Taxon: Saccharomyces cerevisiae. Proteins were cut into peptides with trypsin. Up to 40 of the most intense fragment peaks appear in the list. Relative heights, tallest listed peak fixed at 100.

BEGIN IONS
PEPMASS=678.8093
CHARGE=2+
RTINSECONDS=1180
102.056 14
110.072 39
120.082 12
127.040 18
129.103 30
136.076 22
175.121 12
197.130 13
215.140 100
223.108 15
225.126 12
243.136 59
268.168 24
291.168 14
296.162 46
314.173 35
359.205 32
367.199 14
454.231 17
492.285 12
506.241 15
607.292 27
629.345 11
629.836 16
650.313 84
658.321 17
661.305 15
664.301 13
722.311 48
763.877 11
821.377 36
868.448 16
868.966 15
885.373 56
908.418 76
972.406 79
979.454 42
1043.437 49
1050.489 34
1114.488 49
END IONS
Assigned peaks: 102.056 a1+, 136.076 Y immonium, 175.121 y1+, 215.140 a2+, 225.126 b2-H2O+, 243.136 b2+, 296.162 b3-H2O+, 314.173 b3+, 359.205 y3+, 367.199 b4-H2O+, 454.231 b5-H2O+, 506.241 y4+, 607.292 y5+, 658.321 y6-CH4SO+, 722.311 y6+, 821.377 y7-CH4SO+, 885.373 y7+, 908.418 y8-CH4SO+, 972.406 y8+, 979.454 y9-CH4SO+, 1043.437 y9+, 1050.489 y10-CH4SO+, 1114.488 y10+
Peptide: ELAASYDTM[+15.9949]PSR
Conf.: near certain
Lower-ranked matches: none found
PTMs: oxidation on M9 | Molecular formula: C56H89N15O22S | Mass error: +1.0 ppm | Share of listed intensity explained: 71% | Backbone bonds with an ion: 9 of 11 | Neutral mass: 1355.604 Da